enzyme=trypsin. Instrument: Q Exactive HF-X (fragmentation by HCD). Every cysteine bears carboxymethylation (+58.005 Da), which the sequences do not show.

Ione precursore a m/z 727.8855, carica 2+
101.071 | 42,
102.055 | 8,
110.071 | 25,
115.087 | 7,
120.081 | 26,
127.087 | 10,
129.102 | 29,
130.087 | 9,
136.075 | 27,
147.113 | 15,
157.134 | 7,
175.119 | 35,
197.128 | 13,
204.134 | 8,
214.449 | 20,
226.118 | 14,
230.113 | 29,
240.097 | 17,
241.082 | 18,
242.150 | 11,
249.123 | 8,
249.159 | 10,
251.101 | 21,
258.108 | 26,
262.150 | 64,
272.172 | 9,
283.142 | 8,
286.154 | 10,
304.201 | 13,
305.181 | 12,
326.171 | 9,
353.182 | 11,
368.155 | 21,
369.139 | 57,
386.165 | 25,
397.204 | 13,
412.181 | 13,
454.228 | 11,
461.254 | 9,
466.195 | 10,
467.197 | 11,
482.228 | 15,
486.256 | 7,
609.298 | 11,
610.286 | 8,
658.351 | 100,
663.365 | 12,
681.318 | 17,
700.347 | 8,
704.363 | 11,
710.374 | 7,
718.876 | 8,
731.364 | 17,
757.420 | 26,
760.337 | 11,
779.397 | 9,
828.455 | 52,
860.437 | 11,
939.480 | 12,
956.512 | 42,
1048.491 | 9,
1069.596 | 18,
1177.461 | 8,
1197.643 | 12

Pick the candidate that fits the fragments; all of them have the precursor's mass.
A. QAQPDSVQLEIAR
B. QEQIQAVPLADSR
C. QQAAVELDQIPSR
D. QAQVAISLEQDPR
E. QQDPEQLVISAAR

Candidate B: QEQIQAVPLADSR. The number of matched b and y ions is 1 for A, 9 for B, 3 for C, 2 for D and 1 for E.

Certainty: secure, 99%
Peak identities: y1 = 175.119, y2 = 262.150, y6 = 658.351, y7 = 757.420, y8 = 828.455, y9 = 956.512, y10 = 1069.596, b2 = 258.108, b3 = 386.165, y9-NH3 = 939.480, b2-H2O = 240.097, b2-NH3 = 241.082, b3-H2O = 368.155, b3-NH3 = 369.139, b4-NH3 = 482.228, b5-H2O = 609.298, b5-NH3 = 610.286, b6-NH3 = 681.318, b7-H2O = 779.397, a1 = 101.071, a2 = 230.113, p-H2O^2 = 718.876, int(VP) = 197.128, int(QI) = 242.150, int(PLAD) = 397.204, imm(E) = 102.055